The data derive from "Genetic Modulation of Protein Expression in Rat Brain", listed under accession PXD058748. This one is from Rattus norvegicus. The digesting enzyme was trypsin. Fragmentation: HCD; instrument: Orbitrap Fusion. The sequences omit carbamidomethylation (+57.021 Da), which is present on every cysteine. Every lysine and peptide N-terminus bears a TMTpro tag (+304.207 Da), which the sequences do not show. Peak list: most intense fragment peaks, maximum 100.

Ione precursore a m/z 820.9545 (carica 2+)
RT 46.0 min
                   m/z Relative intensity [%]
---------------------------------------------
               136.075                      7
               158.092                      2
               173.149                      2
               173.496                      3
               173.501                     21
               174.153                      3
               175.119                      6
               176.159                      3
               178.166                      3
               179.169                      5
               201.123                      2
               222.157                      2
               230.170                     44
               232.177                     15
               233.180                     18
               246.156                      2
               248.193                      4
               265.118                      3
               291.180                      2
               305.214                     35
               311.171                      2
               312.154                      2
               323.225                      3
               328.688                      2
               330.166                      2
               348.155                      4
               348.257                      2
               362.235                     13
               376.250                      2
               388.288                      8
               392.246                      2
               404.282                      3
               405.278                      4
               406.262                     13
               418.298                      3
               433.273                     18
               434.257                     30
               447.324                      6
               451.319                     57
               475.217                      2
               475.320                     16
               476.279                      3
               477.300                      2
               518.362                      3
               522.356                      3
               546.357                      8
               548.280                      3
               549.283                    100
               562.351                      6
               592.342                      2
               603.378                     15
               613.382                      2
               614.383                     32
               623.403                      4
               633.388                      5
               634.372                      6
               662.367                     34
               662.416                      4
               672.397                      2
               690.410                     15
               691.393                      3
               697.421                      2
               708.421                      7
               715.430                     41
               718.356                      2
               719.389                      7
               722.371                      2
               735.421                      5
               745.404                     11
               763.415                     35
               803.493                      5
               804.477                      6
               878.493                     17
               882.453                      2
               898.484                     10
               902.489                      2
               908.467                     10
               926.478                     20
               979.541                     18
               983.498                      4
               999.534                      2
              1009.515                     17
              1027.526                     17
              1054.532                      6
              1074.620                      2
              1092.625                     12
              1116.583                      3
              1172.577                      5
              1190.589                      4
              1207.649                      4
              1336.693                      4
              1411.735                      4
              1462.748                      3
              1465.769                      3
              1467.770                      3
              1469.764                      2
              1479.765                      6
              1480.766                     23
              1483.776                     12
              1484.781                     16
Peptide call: EDITYTYK 0.99
Molecular formula: C63[13C]14H119N11[15N]4O23
Mass error: -0.6 ppm
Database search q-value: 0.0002
Protein match: Protein-glutamine gamma-glutamyltransferase 2 (Tgm2, Q9WVJ6)
Precursor neutral mass: 1639.894 Da
Order not fixed by the main ion series: none
Annotation:
imm. Y	136.075
internal TY	265.118
tag ion	305.214
internal DIT-H2O	312.154
internal DIT	330.166
a_1	406.262
b_1	434.257
y_1	451.319
b_2	549.283
y_2	614.383
a_3	634.372
b_3	662.367
y_3-H2O	697.421
y_3	715.430
a_4	735.421
b_4-H2O	745.404
b_4	763.415
y_4	878.493
a_5	898.484
b_5-H2O	908.467
b_5	926.478
y_5	979.541
a_6	999.534
b_6-H2O	1009.515
b_6	1027.526
y_6-H2O	1074.620
y_6	1092.625
b_7-H2O	1172.577
b_7	1190.589
y_7	1207.649